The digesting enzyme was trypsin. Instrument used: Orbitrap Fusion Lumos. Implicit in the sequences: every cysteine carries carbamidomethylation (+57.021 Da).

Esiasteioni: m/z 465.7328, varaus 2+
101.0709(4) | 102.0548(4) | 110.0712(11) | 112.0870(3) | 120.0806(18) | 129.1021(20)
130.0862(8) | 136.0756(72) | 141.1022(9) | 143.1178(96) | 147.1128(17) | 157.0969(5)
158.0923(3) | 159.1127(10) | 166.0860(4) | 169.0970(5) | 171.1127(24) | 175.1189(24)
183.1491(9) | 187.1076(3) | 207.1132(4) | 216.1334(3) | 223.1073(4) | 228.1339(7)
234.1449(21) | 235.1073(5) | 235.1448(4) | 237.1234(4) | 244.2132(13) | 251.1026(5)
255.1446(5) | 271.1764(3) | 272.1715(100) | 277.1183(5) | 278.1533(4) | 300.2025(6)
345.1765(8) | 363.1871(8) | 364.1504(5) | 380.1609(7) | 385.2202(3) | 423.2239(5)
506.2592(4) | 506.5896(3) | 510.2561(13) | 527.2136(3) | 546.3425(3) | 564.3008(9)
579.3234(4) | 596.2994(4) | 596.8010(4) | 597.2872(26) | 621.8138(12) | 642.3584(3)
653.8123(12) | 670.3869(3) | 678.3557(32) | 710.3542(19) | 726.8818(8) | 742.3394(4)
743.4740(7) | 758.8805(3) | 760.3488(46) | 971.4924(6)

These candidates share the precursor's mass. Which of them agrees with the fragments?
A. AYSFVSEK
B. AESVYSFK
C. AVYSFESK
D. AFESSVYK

Answer: C

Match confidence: 99%
Peaks accounted for: 143.12 a2; 136.08 immonium Y; 760.35 y6; 597.29 y5; 171.11 b2; 234.14 y2; 129.10 y1-H2O; 120.08 immonium F; 147.11 y1; 510.26 y4; 363.19 y3; 130.09 y1-NH3; 345.18 y3-H2O; 251.10 int. YS; 277.12 int. FE; 364.15 int. SFE; 235.11 int. SF; 742.34 y6-H2O; 102.05 immonium E; 207.11 int. SF-CO; 223.11 int. YS-CO; 527.21 int. YSFE; 216.13 y2-H2O